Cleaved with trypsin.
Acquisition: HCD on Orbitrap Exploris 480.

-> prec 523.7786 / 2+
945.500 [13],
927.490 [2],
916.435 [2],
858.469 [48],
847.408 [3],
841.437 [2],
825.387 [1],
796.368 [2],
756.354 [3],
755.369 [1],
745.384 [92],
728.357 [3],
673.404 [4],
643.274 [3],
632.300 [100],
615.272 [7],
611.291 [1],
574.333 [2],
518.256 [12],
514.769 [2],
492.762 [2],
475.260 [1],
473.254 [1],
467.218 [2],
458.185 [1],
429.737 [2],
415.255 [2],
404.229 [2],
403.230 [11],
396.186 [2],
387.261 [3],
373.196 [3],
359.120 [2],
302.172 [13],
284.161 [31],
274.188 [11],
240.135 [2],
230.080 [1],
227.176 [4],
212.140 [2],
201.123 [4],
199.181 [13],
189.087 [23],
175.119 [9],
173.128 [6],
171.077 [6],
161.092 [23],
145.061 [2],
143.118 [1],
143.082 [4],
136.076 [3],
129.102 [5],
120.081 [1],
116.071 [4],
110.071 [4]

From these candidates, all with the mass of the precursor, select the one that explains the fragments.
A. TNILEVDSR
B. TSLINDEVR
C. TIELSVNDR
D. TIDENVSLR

Answer: B, TSLINDEVR. Match counts for b and y ions: 3 for A, 14 for B, 3 for C and 3 for D.

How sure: 0.99
Matched peaks: a2 at 161.092; b2-H2O at 171.077; internal SL-CO at 173.128; y1 at 175.119; b2 at 189.087; internal LI-CO at 199.181; internal SL at 201.123; internal LI at 227.176; y2 at 274.188; b3-H2O at 284.161; b3 at 302.172; internal NDE at 359.120; y6^2 at 373.196; a4 at 387.261; y3 at 403.230; b4 at 415.255; y7^2 at 429.737; internal NDEV at 458.185; y8^2 at 473.254; prec-H2O^2 at 514.769; y4 at 518.256; y5-NH3 at 615.272; y5 at 632.300; y6-NH3 at 728.357; y6 at 745.384; y7-NH3 at 841.437; y7 at 858.469; y8-H2O at 927.490; y8 at 945.500
Likely also present: IAVKDADGKETEYSADHIVVATGAR [z=5] - y4 at 404.229; y5 at 475.260; y6 at 574.333; y7 at 673.404